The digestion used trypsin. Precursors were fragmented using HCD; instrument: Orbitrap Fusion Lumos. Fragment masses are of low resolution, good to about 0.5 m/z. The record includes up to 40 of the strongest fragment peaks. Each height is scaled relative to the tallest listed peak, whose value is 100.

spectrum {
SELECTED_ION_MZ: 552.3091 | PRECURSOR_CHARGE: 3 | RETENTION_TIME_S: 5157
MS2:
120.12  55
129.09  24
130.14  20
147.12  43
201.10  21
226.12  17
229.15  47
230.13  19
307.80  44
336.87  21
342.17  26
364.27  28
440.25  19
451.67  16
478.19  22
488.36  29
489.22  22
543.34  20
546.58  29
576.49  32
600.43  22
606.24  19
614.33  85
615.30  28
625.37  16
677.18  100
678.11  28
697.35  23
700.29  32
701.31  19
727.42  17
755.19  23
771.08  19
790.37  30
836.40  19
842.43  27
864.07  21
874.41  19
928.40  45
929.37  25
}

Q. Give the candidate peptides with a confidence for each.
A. SSQHLFLDLPKLEK - very high

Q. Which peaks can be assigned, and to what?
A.
m/z 147.12: y1+
m/z 614.33: y5+
m/z 307.80: y5++
m/z 727.42: y6+
m/z 364.27: y6++
m/z 842.43: y7+
m/z 478.19: y8++
m/z 677.18: y11++
m/z 451.67: y11+++
m/z 440.25: b4+
m/z 700.29: b6+
m/z 928.40: b8+
m/z 755.19: b13++
m/z 129.09: y1-H2O+
m/z 546.58: prec-H2O+++
m/z 120.12: imm. F
m/z 615.30: y5+ isotope
m/z 701.31: b6+ isotope
m/z 929.37: b8+ isotope